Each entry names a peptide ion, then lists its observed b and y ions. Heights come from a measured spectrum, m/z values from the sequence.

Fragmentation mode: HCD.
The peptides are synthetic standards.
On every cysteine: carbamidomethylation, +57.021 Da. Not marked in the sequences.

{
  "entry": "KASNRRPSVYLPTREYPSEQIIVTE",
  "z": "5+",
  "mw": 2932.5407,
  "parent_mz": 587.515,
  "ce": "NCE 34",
  "peak_list": [[148.060, 91, "y_1"], [249.108, 89, "y_2"], [348.177, 6, "y_3"], [357.212, 4, "b_6(2+)"], [387.216, 1, "b_10(3+)"], [424.911, 2, "b_11(3+)"], [498.789, 1, "b_9(2+)"], [580.320, 7, "b_10(2+)"], [585.992, 7, "b_15(3+)"], [636.862, 3, "b_11(2+)"], [640.346, 21, "b_16(3+)"], [672.697, 2, "b_17(3+)"], [685.389, 1, "b_12(2+)"], [701.708, 21, "b_18(3+)"], [744.722, 53, "b_19(3+)"], [787.408, 100, "b_20(3+)"], [825.103, 38, "b_21(3+)"], [862.798, 9, "b_22(3+)"], [878.484, 1, "b_15(2+)"], [1116.580, 2, "b_19(2+)"], [1180.609, 4, "b_20(2+)"]]
}

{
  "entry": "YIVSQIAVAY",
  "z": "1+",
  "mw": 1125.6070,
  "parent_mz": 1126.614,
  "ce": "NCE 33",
  "peak_list": [[182.081, 2, "y_1"], [253.118, 5, "y_2"], [277.155, 100, "b_2"], [352.187, 2, "y_3"], [376.223, 50, "b_3"], [463.255, 18, "b_4"], [591.314, 38, "b_5"], [704.398, 26, "b_6"], [775.435, 23, "b_7"], [874.503, 4, "b_8"]]
}

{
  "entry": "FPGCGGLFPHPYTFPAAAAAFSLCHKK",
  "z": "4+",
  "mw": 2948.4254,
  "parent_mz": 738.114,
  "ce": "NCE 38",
  "peak_list": [[147.113, 67, "y_1"], [245.128, 47, "b_2"], [258.143, 15, "y_6(3+)"], [275.208, 30, "y_2"], [302.150, 20, "b_3"], [343.194, 8, "y_5(2+)"], [412.267, 68, "y_3"], [460.245, 18, "y_7(2+)"], [495.763, 10, "y_8(2+)"], [531.282, 8, "y_9(2+)"], [535.747, 17, "b_10(2+)"], [572.297, 68, "y_4"], [576.224, 8, "b_6"], [584.274, 12, "b_11(2+)"], [665.805, 22, "b_12(2+)"], [685.381, 42, "y_5"], [686.364, 28, "y_13(2+)"], [689.308, 58, "b_7"], [705.359, 10, "y_19(3+)"], [716.329, 90, "b_13(2+)"], [754.382, 13, "y_20(3+)"], [772.413, 100, "y_6"], [789.864, 57, "b_14(2+)"], [836.376, 52, "b_8"], [838.390, 12, "b_15(2+)"], [873.909, 53, "b_16(2+)"], [909.427, 17, "b_17(2+)"], [919.482, 92, "y_7"], [990.519, 65, "y_8"], [1057.536, 10, "y_19(2+)"], [1061.556, 45, "y_9"], [1070.488, 35, "b_10"], [1132.593, 23, "y_10"], [1203.630, 22, "y_11"], [1274.667, 12, "y_12"], [1371.720, 20, "y_13"], [1431.651, 13, "b_13"]]
}

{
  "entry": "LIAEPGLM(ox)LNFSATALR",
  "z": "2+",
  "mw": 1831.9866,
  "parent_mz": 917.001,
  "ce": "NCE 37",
  "peak_list": [[175.119, 29, "y_1"], [227.175, 100, "b_2"], [298.213, 48, "b_3"], [359.240, 15, "y_3"], [427.255, 8, "b_4"], [460.288, 12, "y_4"], [531.325, 23, "y_5"], [618.357, 48, "y_6"], [703.877, 54, "y_13(2+)"], [765.425, 46, "y_7"], [879.468, 85, "y_8"], [992.552, 85, "y_9"], [1139.588, 15, "y_10"], [1309.693, 12, "y_12"], [1406.746, 31, "y_13"]]
}

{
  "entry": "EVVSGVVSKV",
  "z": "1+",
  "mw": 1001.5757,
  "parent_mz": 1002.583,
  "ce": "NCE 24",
  "peak_list": [[333.213, 10, "y_3"], [432.282, 38, "y_4"], [472.240, 28, "b_5"], [571.309, 100, "b_6"], [588.372, 14, "y_6"], [670.377, 72, "b_7"], [675.404, 27, "y_7"], [757.409, 36, "b_8"], [885.504, 45, "b_9"]]
}

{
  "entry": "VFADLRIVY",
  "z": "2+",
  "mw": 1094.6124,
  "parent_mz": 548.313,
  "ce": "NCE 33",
  "peak_list": [[182.081, 38, "y_1"], [247.144, 24, "b_2"], [318.181, 23, "b_3"], [550.335, 6, "y_4"], [663.419, 59, "y_5"], [702.393, 10, "b_6"], [778.446, 24, "y_6"], [815.477, 11, "b_7"], [849.483, 100, "y_7"], [914.546, 11, "b_8"], [996.551, 26, "y_8"]]
}